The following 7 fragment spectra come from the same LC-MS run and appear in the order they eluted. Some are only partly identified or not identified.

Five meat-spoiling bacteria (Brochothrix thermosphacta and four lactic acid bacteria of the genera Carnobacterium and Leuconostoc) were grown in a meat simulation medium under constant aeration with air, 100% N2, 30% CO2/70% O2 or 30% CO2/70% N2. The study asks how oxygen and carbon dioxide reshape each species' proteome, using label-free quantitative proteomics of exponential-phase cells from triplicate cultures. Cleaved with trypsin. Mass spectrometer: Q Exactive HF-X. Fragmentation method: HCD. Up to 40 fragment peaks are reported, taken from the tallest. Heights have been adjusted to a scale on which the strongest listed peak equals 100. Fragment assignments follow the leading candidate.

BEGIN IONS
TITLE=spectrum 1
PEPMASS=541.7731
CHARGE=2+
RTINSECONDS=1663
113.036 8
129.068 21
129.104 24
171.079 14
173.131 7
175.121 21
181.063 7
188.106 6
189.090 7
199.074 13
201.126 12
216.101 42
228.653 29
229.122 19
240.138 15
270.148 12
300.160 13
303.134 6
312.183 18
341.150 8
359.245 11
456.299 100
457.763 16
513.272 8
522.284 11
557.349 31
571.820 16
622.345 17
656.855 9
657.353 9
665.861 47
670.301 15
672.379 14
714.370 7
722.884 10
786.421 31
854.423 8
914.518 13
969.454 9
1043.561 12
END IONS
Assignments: 175.121 is y1 +R, 312.183 is y2 +H, 670.301 is y5 +NED, 854.423 is y7 +AL, 969.454 is y8 +D, 229.122 is b2 +ID, 300.160 is b3 +A, 201.126 is a2
First choice: IDALNEDHR [very strong]
Calculated mass: 1081.5152 Da

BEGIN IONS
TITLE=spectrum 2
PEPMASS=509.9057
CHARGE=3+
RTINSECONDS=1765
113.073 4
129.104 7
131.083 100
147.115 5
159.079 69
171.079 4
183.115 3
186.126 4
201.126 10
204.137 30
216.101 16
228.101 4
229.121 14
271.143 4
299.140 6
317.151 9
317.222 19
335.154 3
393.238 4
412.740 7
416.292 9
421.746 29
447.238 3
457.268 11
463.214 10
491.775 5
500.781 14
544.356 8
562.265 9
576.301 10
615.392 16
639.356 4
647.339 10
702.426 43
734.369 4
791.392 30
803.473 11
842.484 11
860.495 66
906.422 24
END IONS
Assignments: 447.238 is y4, 562.265 is y5 +D
First choice: HPAALDM(ox)DVDNTGR [weak]

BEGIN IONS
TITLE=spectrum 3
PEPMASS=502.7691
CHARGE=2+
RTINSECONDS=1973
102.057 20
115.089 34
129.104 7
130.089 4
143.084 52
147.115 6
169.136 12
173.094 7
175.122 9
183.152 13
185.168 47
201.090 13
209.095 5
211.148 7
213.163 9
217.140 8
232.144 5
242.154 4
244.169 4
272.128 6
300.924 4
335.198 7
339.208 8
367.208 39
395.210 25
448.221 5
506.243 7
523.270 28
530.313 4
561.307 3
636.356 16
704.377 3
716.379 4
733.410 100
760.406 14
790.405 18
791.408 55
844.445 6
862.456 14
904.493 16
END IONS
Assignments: 175.122 is y1 +R, 395.210 is y3 +GY, 523.270 is y4 +Q, 636.356 is y5 +L, 733.410 is y6 +P, 367.208 is y6(2+), 862.456 is y7 +E, 143.084 is b2 +AA, 272.128 is b3 +E, 506.243 is y4-NH3, 716.379 is y6-NH3, 844.445 is y7-H2O, 115.089 is a2, 173.094 is internal AE-CO, 183.152 is internal PL-CO, 201.090 is internal AE, 211.148 is internal PL, 242.154 is internal LQ, 339.208 is internal PLQ, 102.057 is immonium E
First choice: AAEPLQGYR [very strong]
Calculated mass: 1003.5087 Da

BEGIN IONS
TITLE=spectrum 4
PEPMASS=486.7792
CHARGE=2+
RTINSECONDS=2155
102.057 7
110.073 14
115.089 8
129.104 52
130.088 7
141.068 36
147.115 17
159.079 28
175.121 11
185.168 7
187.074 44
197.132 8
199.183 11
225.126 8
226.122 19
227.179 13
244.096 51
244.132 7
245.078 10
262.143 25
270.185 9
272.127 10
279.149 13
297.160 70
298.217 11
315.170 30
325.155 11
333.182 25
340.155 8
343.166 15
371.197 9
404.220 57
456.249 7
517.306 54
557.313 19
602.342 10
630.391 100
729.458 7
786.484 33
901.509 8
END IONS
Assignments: 147.115 is y1 +K, 262.143 is y2 +D, 333.182 is y3 +A, 404.220 is y4 +A, 517.306 is y5 +I, 630.391 is y6 +I, 729.458 is y7 +V, 786.484 is y8 +G, 901.509 is y9 +D, 187.074 is b2 +AD, 244.096 is b3 +G, 343.166 is b4 +V, 456.249 is b5 +I, 129.104 is y1-H2O, 130.088 is y1-NH3, 244.132 is y2-H2O, 315.170 is y3-H2O, 325.155 is b4-H2O, 159.079 is a2, 199.183 is internal II-CO, 227.179 is internal II, 270.185 is internal GVI, 272.127 is internal DGV, 298.217 is internal IIA, 371.197 is internal IAAD
First choice: ADGVIIAADK [very strong]
Calculated mass: 971.5288 Da

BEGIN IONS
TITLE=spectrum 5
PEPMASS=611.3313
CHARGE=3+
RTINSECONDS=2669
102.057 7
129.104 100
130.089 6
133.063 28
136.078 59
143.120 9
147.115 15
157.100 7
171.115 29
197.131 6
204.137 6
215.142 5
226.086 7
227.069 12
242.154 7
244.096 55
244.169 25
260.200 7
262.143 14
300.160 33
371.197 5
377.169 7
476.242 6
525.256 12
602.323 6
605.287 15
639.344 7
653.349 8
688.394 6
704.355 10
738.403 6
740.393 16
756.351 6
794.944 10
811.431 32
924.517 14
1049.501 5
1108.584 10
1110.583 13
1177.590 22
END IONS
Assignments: 147.115 is y1 +K, 262.143 is y2 +D, 377.169 is y3 +D, 476.242 is y4 +V, 605.287 is y5 +E, 704.355 is y6 +V, 1177.590 is y10, 653.349 is y11(2+) +K, 738.403 is y13(2+) +GI, 794.944 is y14(2+) +I, 244.096 is b2 +DQ, 129.104 is y1-H2O, 130.089 is y1-NH3, 226.086 is b2-H2O, 227.069 is b2-NH3, 102.057 is immonium E, 136.078 is immonium Y
First choice: DQIGIKPVNYVEVDDK [very strong]
Calculated mass: 1830.9363 Da

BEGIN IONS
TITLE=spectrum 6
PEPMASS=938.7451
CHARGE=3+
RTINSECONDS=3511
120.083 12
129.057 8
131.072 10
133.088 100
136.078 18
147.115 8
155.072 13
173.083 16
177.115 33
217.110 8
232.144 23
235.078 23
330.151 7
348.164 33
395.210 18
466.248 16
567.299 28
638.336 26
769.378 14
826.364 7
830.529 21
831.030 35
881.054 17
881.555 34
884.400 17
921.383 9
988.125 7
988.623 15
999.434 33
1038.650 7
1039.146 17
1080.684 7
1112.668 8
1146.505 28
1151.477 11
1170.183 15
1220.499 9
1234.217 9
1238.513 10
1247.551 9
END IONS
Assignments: 232.144 is y2 +GR, 395.210 is y3 +Y, 466.248 is y4 +A, 567.299 is y5 +T, 638.336 is y6 +A, 769.378 is y7 +M, 884.400 is y8 +D, 999.434 is y9 +D, 1146.505 is y10 +F, 1247.551 is y11 +T, 921.383 is b8, 1151.477 is b10 +TE, 1238.513 is b11 +S, 1220.499 is b11-H2O, 120.083 is immonium F, 136.078 is immonium Y
First choice: DAYSFHAETESLDTTFDDMATAYGR [very strong]
Calculated mass: 2813.1763 Da

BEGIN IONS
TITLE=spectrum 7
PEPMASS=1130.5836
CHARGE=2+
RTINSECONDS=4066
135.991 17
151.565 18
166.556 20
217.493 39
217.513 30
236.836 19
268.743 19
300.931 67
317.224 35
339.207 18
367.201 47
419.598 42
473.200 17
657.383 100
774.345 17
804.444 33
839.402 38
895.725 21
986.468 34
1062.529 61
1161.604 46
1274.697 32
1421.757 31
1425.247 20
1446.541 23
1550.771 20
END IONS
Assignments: 317.224 is y3 +GIK, 657.383 is y6 +PGW, 804.444 is y7 +F, 1062.529 is y9 +EE, 1161.604 is y10 +V, 1274.697 is y11 +L, 1421.757 is y12 +F, 1550.771 is y13 +E, 367.201 is b4, 839.402 is b8, 986.468 is b9 +F, 339.207 is a4, 473.200 is internal SQQE
First choice: (pyro)-QGVVSQQEFLVEEFPGWGIK [strong]
Calculated mass: 2259.1212 Da